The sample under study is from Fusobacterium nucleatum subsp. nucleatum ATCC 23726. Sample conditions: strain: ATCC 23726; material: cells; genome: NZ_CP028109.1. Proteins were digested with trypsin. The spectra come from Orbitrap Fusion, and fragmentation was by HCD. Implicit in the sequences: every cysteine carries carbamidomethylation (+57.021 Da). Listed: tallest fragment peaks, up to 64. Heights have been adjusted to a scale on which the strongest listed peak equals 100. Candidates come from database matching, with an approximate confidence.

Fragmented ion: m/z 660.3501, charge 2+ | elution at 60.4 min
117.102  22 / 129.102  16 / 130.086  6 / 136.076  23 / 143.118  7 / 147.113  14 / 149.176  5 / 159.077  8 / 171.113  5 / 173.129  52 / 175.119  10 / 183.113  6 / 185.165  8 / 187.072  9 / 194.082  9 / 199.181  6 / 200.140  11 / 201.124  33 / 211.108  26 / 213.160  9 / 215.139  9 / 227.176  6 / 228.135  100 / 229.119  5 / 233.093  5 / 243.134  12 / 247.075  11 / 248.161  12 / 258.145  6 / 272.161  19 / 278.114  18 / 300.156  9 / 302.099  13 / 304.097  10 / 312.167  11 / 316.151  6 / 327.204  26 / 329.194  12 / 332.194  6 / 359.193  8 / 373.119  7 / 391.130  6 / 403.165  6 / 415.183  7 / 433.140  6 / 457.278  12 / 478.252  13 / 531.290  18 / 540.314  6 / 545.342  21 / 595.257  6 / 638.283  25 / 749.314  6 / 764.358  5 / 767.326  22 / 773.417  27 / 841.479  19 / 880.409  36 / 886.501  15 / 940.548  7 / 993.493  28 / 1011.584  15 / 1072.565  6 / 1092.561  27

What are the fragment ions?
- 147.113: y1
- 248.161: y2
- 478.252: y4
- 638.283: y5
- 767.326: y6
- 880.409: y7
- 993.493: y8
- 1092.561: y9
- 228.135: b2
- 327.204: b3
- 129.102: y1-H2O
- 130.086: y1-NH3
- 359.193: y3-H2O
- 749.314: y6-H2O
- 211.108: b2-NH3
- 200.140: a2
- 373.119: internal-ECT-H2O
- 391.130: internal-ECT
- 403.165: internal-LEC

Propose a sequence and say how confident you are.
VQVILECTETK
Match confidence: 99%

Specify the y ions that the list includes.
y1, y2, y4, y5, y6, y7, y8 and y9.

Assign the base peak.
m/z 228.135 is due to b2, that is, the first 2 residues (VQ), charge 1+.

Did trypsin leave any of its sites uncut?
No.